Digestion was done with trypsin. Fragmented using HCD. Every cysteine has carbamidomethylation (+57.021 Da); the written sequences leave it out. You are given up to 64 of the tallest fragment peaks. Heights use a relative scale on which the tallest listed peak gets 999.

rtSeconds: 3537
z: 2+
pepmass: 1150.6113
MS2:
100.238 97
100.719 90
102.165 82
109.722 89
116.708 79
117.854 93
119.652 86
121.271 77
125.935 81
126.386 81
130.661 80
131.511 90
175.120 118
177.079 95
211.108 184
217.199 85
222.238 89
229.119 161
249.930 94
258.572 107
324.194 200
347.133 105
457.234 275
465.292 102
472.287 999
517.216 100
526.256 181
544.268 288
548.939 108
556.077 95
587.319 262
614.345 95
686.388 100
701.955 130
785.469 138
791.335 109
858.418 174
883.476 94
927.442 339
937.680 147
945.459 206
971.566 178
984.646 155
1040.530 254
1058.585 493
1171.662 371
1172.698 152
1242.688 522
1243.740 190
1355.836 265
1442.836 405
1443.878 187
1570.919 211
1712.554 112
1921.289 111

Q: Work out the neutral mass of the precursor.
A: Result 2299.208 Da; calc: (m/z − 1.00728) × 2.

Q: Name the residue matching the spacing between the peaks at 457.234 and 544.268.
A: That is a gap of 87.034, so it matches serine (S) (residue mass 87.032).

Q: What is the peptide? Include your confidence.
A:
1. [Acetyl]-VSLDSWQSLALSSVVVDPSIR, probability 99%

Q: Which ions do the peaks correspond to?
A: 175.120 -> y1; 211.108 -> b2-H2O; 229.119 -> b2; 324.194 -> b3-H2O; 457.234 -> b4; 472.287 -> y4; 526.256 -> b5-H2O; 544.268 -> b5; 587.319 -> y5; 686.388 -> y6; 785.469 -> y7; 858.418 -> b7; 927.442 -> b8-H2O; 971.566 -> y9; 1040.530 -> b9-H2O; 1058.585 -> y10; 1171.662 -> y11; 1242.688 -> y12; 1442.836 -> y14; 1570.919 -> y15

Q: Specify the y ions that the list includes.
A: y1, y4, y5, y6, y7, y9, y10, y11, y12, y14 and y15.

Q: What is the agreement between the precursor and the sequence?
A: The deviation from the calculated m/z of 1150.6103 is +0.9 ppm.

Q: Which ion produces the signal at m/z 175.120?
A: The ion observed at m/z 175.120 is y1. It represents the last residue (R), charge 1+.

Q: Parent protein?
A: Thyroglobulin (TG, P01266), residues 2088 to 2108.